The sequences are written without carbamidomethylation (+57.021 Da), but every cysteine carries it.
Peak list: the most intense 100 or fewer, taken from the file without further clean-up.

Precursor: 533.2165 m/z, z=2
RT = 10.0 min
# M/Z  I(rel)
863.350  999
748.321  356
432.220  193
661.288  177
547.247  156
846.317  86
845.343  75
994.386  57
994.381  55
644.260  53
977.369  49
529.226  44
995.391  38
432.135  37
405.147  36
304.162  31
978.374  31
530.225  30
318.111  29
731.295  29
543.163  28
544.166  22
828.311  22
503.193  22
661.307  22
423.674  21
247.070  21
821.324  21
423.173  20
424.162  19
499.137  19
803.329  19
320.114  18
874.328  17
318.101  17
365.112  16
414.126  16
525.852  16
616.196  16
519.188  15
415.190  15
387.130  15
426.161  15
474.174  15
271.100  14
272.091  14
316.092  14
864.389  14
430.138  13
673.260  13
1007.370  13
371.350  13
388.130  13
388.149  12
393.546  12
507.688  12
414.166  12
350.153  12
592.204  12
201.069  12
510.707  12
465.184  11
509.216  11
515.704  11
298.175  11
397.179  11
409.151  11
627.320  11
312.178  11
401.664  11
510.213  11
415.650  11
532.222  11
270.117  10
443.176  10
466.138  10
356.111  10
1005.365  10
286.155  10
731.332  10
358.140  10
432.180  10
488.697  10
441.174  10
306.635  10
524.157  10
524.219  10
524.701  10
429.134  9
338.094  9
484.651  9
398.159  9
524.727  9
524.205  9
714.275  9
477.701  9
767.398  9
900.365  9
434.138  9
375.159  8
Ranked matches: {"AMDSNDQER": "99%"}
Molecular formula: C39H64N14O19S
Calculated mass: 1064.4193 Da
Precursor error: -0.8 ppm
Share of listed intensity explained: 72%
Backbone bonds with an ion: 7 of 8
Neutral mass: 1064.418 Da
Stretches of unproven order: E8-R9
Annotated peaks:
mz,ion
286.16,y2-H2O
304.16,y2
318.11,b3
387.13,b4-H2O
405.15,b4
415.19,y3-NH3
423.17,y7-H2O(2+)
423.67,y7-H2O(2+)+i
432.14,internal-DSND
432.18,y7(2+)
432.22,y3
488.70,y8-H2O(2+)
519.19,b5
524.22,p-H2O(2+)
524.70,p-NH3(2+)
547.25,y4
616.20,b6-H2O
644.26,y5-NH3
661.29,y5
731.30,y6-NH3
748.32,y6
845.34,y7-H2O
846.32,y7-NH3
863.35,y7
977.37,y8-NH3
978.37,y8-NH3+i
994.39,y8
995.39,y8+i

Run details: This sample is of Caulobacter vibrioides NA1000 origin. Recorded for this sample: strain: NA1000; material: whole cells. The protease here was trypsin. The mass spectrometer used for acquisition was timsTOF Pro.